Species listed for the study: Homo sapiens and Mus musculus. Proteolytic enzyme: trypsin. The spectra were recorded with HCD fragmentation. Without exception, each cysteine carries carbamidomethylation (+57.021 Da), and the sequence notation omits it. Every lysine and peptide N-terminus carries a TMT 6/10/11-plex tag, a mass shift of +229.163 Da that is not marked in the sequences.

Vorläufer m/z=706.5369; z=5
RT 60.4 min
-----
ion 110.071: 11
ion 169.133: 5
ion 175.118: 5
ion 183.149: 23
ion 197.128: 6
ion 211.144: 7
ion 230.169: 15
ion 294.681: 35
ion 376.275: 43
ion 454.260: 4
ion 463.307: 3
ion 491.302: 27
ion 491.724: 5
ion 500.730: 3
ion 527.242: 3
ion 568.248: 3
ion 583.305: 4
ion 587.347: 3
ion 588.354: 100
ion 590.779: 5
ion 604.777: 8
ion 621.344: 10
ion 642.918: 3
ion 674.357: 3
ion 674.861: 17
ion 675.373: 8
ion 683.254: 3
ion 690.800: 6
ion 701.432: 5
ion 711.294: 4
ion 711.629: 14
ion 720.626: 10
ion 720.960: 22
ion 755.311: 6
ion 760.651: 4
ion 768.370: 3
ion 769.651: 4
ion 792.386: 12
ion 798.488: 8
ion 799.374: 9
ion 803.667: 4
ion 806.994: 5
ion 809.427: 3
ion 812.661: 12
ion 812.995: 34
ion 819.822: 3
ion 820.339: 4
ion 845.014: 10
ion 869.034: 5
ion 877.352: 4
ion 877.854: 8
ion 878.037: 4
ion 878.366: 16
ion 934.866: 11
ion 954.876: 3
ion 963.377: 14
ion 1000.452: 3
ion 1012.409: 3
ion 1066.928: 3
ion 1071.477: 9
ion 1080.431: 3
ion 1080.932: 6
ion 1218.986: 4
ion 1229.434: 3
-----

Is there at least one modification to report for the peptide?
Modifications to report: none.

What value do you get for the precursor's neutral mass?
Multiplying (m/z − 1.00728) by 5 gives a neutral mass of 3527.648 Da.

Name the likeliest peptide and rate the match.
SHETDGGSAHGDEEDDGPHFEPVVPLPDK
Conf.: 0.99

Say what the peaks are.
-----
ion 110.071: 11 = immonium H
ion 169.133: 5 = internal PV-CO
ion 175.118: 5 = ?
ion 183.149: 23 = internal PL-CO
ion 197.128: 6 = internal PV
ion 211.144: 7 = internal PL
ion 230.169: 15 = cleaved tag
ion 294.681: 35 = y3²⁺
ion 376.275: 43 = y1
ion 454.260: 4 = b2
ion 463.307: 3 = ?
ion 491.302: 27 = y2
ion 491.724: 5 = b8-H2O²⁺
ion 500.730: 3 = b8²⁺
ion 527.242: 3 = b9-H2O²⁺
ion 568.248: 3 = ?
ion 583.305: 4 = b3
ion 587.347: 3 = ?
ion 588.354: 100 = y3
ion 590.779: 5 = ?
ion 604.777: 8 = b10²⁺
ion 621.344: 10 = ?
ion 642.918: 3 = ?
ion 674.357: 3 = ?
ion 674.861: 17 = ?
ion 675.373: 8 = ?
ion 683.254: 3 = ?
ion 690.800: 6 = b12²⁺
ion 701.432: 5 = y4
ion 711.294: 4 = ?
ion 711.629: 14 = ?
ion 720.626: 10 = b19³⁺
ion 720.960: 22 = b19³⁺ isotope
ion 755.311: 6 = b13²⁺
ion 760.651: 4 = ?
ion 768.370: 3 = ?
ion 769.651: 4 = b20³⁺
ion 792.386: 12 = ?
ion 798.488: 8 = y5
ion 799.374: 9 = b5
ion 803.667: 4 = ?
ion 806.994: 5 = ?
ion 809.427: 3 = ?
ion 812.661: 12 = b21³⁺
ion 812.995: 34 = b21³⁺ isotope
ion 819.822: 3 = ?
ion 820.339: 4 = ?
ion 845.014: 10 = b22³⁺
ion 869.034: 5 = ?
ion 877.352: 4 = b15²⁺
ion 877.854: 8 = b15²⁺ isotope
ion 878.037: 4 = b23³⁺
ion 878.366: 16 = ?
ion 934.866: 11 = b16²⁺
ion 954.876: 3 = ?
ion 963.377: 14 = b17²⁺
ion 1000.452: 3 = b8
ion 1012.409: 3 = ?
ion 1066.928: 3 = ?
ion 1071.477: 9 = b9
ion 1080.431: 3 = b19²⁺
ion 1080.932: 6 = b19²⁺ isotope
ion 1218.986: 4 = ?
ion 1229.434: 3 = ?
-----